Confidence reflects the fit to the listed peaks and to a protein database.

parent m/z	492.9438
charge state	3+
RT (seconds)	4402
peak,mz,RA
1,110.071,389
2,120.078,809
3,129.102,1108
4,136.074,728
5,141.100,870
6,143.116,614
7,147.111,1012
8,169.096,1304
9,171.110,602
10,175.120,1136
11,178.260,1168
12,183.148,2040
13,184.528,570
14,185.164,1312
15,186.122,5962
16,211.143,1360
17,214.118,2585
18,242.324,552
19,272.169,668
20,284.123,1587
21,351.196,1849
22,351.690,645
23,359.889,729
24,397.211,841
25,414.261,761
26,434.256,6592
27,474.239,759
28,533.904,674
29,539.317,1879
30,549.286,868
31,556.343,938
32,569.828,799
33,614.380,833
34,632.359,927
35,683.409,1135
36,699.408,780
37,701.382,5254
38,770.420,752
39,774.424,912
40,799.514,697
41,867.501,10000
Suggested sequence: NVADPLPADALKPR (fairly confident, 90%)
Mods: none; Error: -0.0 ppm; Matched intensity: 58%; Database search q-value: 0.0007; Residues the ladder does not order: N1-V2, A3-D4, P5-L6, P7-A8, D9-K12
Peak annotations: 141.10: internal PA-CO | 169.10: internal PA | 175.12: y1 | 183.15: internal PL-CO | 186.12: a2 | 211.14: internal PL | 214.12: b2 | 272.17: y2 | 284.12: internal ADP | 434.26: y8 2+ | 539.32: y10 2+ | 632.36: y12 2+ | 699.41: y6 | 867.50: y8

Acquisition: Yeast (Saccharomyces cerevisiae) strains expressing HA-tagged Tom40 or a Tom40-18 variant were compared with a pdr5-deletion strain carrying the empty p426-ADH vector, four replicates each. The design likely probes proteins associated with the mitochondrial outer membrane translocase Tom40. The sample: organism: Saccharomyces cerevisiae. Protein digestion was performed with trypsin. Fragmentation was done with HCD.